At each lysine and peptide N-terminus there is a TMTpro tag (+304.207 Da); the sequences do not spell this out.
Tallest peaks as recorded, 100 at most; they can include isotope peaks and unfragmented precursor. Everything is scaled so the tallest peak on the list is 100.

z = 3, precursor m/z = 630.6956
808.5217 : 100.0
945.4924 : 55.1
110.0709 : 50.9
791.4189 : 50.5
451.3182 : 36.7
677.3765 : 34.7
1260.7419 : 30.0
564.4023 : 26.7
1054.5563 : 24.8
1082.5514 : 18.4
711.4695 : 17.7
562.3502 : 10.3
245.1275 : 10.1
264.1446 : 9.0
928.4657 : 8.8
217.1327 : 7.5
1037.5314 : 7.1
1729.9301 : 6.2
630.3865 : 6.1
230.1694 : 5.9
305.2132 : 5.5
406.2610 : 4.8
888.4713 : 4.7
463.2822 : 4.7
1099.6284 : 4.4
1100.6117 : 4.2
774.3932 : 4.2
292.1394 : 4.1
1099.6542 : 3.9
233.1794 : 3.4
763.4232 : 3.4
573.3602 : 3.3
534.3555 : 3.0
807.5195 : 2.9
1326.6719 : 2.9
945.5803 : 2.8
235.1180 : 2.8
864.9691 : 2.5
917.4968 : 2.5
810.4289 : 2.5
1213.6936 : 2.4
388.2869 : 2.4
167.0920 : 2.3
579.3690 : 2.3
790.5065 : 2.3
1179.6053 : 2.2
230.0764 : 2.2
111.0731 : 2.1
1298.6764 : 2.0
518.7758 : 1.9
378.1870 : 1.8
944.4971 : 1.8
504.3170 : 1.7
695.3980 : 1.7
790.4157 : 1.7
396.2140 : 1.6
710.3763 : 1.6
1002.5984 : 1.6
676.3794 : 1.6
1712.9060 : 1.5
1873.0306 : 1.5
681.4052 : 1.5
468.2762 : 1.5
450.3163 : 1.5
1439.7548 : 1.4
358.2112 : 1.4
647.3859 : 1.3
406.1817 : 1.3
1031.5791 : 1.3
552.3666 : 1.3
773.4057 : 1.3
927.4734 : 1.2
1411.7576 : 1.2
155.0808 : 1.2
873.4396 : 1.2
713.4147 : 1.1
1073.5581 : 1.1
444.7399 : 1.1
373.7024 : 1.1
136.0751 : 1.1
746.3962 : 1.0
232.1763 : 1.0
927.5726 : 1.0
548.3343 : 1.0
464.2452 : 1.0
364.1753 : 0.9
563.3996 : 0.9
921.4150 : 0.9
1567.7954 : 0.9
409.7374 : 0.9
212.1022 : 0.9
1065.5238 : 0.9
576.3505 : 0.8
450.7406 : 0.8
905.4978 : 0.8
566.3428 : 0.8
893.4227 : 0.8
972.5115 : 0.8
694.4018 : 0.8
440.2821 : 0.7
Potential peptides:
#1 TGVDNPGHPFIK: near certain
PTMs: only the fixed ones | Molecular formula: C74[13C]14H138N18[15N]4O23 | Precursor error: -0.3 ppm | Precursor neutral mass: 1889.065 Da | Residues the ladder does not order: none
Peaks accounted for: 110.07 (imm H), 111.07 (imm H iso1), 155.08 (PG internal), 212.10 (NP internal), 217.13 (PF-CO internal), 230.08 (DN internal), 235.12 (HP internal), 245.13 (PF internal), 292.14 (PGH internal), 305.21 (whole tag), 358.21 (PFI internal), 406.18 (NPGH internal), 406.26 (b1), 451.32 (y1), 463.28 (b2), 534.36 (a3), 562.35 (b3), 564.40 (y2), 677.38 (b4), 711.47 (y3), 763.42 (a5), 773.41 (b5-H2O), 774.39 (b5-NH3), 790.51 (y4-H2O), 791.42 (b5), 808.52 (y4), 888.47 (b6), 917.50 (a7), 927.47 (b7-H2O), 928.47 (b7-NH3), 945.49 (b7), 945.58 (y5), 1002.60 (y6), 1054.56 (a8), 1065.52 (b8-NH3), 1082.55 (b8), 1099.65 (y7), 1179.61 (b9), 1213.69 (y8), 1298.68 (a10), 1326.67 (b10), 1411.76 (a11), 1439.75 (b11)

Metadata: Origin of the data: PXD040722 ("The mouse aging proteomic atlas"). Organism: Mus musculus. Conditions of this sample: strain: C57BL/6J; genotype: wild type; mixed in run: ages 6, 15, 24 and 30 months. The proteins had been digested by trypsin. Mass spectrometer used: Orbitrap Fusion Lumos.